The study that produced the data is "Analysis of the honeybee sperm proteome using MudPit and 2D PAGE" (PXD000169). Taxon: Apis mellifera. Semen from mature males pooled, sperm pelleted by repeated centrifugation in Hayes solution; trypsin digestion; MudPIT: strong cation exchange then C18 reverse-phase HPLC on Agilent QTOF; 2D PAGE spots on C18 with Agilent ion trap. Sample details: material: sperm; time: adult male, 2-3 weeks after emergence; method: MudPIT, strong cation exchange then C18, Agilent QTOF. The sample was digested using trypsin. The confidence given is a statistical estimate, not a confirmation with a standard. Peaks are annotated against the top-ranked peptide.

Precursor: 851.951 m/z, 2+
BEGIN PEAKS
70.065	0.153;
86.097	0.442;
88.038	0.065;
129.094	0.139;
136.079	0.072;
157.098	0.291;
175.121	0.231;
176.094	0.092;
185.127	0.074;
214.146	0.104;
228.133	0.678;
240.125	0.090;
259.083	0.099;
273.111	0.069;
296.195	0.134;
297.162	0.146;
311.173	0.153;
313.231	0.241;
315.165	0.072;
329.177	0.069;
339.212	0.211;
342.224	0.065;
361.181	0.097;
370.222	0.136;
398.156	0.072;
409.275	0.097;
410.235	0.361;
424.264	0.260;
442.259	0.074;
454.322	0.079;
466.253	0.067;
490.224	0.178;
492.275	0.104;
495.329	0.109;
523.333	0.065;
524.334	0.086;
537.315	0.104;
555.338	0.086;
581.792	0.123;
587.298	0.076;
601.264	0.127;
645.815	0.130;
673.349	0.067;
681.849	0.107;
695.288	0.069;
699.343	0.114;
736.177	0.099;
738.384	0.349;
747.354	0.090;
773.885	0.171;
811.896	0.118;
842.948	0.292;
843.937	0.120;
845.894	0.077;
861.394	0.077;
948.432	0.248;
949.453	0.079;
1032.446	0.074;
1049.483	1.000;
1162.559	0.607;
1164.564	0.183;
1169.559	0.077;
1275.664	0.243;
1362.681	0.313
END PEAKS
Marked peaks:
* 86.097 = imm L/I
* 88.038 = imm D
* 157.098 = b2
* 175.121 = y1
* 185.127 = int. AL
* 228.133 = b3
* 273.111 = y2-NH3
* 329.177 = int. GALS
* 361.181 = y3
* 410.235 = b5-H2O
* 490.224 = y4
* 523.333 = b6-H2O
* 581.792 = y10++
* 601.264 = y5-H2O
* 673.349 = y12-NH3++
* 681.849 = y12++
* 738.384 = y13++
* 747.354 = y6
* 773.885 = y14++
* 842.948 = p-H2O++
* 861.394 = y7
* 948.432 = y8
* 1032.446 = y9-NH3
* 1049.483 = y9
* 1162.559 = y10
* 1275.664 = y11
* 1362.681 = y12
Rank 1: VGALSIITSNKEEADR, probability 99%
Formula: C71H123N21O27; Cleavages seen: 12 of 15; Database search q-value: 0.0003; Order not shown by the fragments: V1-G2, K11-E12, A14-D15